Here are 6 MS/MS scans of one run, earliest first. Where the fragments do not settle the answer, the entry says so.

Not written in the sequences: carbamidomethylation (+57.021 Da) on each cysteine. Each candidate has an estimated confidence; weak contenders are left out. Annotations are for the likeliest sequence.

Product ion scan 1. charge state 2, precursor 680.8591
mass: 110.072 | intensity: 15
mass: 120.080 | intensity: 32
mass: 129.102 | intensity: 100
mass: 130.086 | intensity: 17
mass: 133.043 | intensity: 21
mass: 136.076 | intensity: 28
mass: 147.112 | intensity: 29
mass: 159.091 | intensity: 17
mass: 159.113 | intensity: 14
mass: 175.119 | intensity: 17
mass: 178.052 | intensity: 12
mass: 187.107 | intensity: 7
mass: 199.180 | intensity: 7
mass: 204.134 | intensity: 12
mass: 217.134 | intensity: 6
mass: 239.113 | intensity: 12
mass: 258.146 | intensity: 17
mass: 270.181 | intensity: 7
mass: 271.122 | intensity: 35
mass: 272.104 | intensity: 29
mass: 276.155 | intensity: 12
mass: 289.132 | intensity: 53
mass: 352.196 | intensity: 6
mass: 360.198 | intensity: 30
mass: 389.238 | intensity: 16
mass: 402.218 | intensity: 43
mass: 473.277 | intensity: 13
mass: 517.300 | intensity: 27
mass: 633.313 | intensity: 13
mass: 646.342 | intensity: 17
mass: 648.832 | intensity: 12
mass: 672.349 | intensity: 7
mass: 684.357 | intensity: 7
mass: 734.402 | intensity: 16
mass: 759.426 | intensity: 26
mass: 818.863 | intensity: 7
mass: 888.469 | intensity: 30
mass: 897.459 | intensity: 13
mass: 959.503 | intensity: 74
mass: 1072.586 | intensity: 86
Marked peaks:
129.102: y1-18
130.086: y1-17
133.043: a1
147.112: y1
258.146: y2-18
271.122: b2-18
272.104: b2-17
276.155: y2
289.132: b2
389.238: y3
402.218: b3
517.300: y5
646.342: y6
672.349: precursor-17^2+
759.426: y7
888.469: y8
959.503: y9
1072.586: y10
Peptide call: CKLAELEGALQ[+0.9840]K - 0.99
Modified residues: deamidation on Q11 | Molecular formula: C58H101N15O20S | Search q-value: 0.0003 | Observed mass: 1359.704 Da

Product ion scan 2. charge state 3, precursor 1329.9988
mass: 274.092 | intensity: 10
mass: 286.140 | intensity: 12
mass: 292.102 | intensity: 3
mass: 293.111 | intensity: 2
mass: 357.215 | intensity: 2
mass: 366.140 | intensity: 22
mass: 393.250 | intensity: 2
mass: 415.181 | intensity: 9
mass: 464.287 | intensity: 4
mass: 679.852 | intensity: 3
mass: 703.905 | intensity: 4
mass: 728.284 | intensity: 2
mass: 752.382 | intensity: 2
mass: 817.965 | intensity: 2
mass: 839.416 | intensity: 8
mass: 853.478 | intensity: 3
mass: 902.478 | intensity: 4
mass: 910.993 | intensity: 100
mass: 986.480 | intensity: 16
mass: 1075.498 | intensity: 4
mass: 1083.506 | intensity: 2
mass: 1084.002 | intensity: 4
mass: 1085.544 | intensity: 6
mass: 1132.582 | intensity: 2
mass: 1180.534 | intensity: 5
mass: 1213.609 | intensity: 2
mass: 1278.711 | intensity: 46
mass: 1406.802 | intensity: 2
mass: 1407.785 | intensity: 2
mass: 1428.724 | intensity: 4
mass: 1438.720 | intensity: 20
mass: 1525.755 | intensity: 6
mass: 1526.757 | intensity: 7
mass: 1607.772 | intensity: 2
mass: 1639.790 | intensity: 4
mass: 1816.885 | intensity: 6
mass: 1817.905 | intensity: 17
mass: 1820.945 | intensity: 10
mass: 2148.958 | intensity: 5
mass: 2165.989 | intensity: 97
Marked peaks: none made
Peptide call: unknown
Observed mass: 3986.975 Da

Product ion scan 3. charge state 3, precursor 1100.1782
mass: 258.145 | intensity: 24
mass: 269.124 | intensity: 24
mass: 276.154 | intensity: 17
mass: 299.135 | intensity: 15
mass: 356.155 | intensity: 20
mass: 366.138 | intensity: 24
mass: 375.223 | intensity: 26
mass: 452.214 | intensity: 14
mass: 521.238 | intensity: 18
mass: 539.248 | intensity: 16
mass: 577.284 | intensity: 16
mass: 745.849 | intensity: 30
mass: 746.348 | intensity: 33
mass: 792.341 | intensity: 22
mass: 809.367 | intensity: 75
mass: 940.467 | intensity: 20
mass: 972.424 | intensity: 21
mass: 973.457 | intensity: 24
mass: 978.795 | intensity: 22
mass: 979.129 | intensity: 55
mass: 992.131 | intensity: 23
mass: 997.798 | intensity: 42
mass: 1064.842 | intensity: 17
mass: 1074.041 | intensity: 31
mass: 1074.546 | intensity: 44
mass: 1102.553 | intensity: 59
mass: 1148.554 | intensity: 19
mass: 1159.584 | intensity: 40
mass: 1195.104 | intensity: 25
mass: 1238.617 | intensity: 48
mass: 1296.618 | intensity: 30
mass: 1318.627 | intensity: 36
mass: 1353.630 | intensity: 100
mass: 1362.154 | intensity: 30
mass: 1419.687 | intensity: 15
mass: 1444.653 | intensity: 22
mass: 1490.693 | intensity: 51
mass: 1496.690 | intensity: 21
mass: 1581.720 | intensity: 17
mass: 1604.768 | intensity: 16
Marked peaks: none made
Peptide call: unknown
Observed mass: 3297.513 Da

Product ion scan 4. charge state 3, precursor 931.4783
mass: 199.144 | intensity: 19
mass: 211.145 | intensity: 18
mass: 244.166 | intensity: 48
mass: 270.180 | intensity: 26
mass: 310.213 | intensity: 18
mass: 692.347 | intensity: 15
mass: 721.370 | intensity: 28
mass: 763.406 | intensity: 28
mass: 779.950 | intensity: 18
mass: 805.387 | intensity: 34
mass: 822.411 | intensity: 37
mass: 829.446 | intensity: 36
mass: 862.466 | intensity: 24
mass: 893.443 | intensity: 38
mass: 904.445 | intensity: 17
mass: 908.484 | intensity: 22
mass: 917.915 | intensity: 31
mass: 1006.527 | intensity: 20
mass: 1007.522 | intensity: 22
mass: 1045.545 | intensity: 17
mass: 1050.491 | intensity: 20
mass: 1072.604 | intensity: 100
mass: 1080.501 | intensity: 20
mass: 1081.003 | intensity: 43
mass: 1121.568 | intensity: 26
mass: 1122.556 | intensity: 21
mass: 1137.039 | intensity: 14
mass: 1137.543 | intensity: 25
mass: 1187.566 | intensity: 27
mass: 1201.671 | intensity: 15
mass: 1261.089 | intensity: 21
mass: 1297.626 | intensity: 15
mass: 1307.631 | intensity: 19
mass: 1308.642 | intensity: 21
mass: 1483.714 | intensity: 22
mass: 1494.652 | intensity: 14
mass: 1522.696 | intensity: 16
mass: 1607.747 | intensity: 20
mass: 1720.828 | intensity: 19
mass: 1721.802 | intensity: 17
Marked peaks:
199.144: b2
244.166: y2
310.213: PLV internal
763.406: y6
862.466: y7
1006.527: b18-18^2+
1072.604: y9
1494.652: b13
1607.747: b14
1720.828: b15
Peptide call: VVSMD[-18.0106]ENFHPLNELIPLVYIQDPK - 0.10; alternatively VVSMDENFHPLNE[-18.0106]LIPLVYIQDPK - 0.10; alternatively VVS[-18.0106]MDENFHPLNELIPLVYIQDPK - 0.10; alternatively VVSMDE[-18.0106]NFHPLNELIPLVYIQDPK - 0.10; alternatively something else - 0.60
Observed mass: 2791.413 Da

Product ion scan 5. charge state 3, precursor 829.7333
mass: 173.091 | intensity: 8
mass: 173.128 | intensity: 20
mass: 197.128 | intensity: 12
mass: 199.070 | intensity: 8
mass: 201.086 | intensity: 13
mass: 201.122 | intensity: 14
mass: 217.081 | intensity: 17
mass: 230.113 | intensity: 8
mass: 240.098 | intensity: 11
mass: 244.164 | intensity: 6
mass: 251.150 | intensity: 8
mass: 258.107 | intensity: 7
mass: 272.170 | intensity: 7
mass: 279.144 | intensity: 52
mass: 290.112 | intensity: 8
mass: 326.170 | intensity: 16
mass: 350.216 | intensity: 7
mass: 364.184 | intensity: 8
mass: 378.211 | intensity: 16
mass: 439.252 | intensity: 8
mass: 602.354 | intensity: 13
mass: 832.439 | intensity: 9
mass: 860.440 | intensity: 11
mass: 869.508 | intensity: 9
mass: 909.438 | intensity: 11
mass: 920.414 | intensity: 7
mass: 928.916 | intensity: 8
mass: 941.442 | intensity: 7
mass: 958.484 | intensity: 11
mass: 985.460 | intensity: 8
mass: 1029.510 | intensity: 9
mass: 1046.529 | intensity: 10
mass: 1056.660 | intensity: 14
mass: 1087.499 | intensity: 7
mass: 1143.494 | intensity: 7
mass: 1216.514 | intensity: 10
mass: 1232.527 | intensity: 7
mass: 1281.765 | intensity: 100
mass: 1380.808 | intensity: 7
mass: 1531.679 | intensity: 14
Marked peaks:
217.081: y2-18
290.112: b2
928.916: b16^2+
985.460: b17^2+
1087.499: b9
1216.514: b10
1531.679: b13
Peptide call: SW[+15.9949]VPHTFESELSDPVELLVAES - 0.40; alternatively something else - 0.60
Observed mass: 2486.178 Da

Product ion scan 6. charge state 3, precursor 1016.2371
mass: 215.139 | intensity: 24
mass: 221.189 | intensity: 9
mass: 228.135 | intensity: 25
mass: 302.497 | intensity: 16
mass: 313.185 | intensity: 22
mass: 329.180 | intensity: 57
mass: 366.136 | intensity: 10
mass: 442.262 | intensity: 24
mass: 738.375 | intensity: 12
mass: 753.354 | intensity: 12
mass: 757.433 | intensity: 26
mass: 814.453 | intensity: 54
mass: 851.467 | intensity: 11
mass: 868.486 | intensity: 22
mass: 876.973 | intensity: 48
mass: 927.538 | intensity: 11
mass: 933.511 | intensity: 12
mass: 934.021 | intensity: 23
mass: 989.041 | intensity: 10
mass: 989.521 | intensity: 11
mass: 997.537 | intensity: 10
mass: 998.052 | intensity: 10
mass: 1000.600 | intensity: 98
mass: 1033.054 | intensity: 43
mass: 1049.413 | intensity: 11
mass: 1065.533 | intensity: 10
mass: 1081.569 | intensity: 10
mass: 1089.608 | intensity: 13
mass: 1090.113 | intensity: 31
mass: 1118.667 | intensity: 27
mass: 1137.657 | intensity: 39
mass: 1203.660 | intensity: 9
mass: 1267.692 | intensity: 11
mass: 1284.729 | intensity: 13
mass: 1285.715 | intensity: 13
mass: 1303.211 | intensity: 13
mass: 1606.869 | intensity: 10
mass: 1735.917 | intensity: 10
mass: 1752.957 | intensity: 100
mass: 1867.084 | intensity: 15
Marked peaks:
215.139: b2
228.135: LN internal
313.185: LAQ internal
329.180: b3
442.262: b4
738.375: b7-18
753.354: PEELFH internal
851.467: b8-18
876.973: y15^2+
933.511: y16^2+
934.021: y16^2+ M+1
989.041: y17-17^2+
997.537: y17^2+
1000.600: y9
1033.054: y18^2+
1089.608: y19^2+
1090.113: y19^2+ M+1
1137.657: y10
1203.660: y21^2+
1267.692: y22^2+
1284.729: y11
1303.211: y23^2+
1735.917: y15-17
1752.957: y15
Peptide call: TLNLAQN[+0.9840]LLAQLPEELFHPLTSLQTLK - 0.35; alternatively TLNLAQNLLAQ[+0.9840]LPEELFHPLTSLQTLK - 0.35; alternatively TLNLAQNLLAQLPEELFHPLTSLQTLK as its M+1 isotope - 0.20; alternatively something else - 0.10
Observed mass: 3045.689 Da

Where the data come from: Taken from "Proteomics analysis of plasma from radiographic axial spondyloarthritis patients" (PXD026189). Organism(s): Homo sapiens. Conditions of this sample: material: depleted plasma; treatment: adalimumab; clinical group: axial spondyloarthritis, non-responder. The proteins were cleaved with trypsin. Data acquired on Q Exactive HF.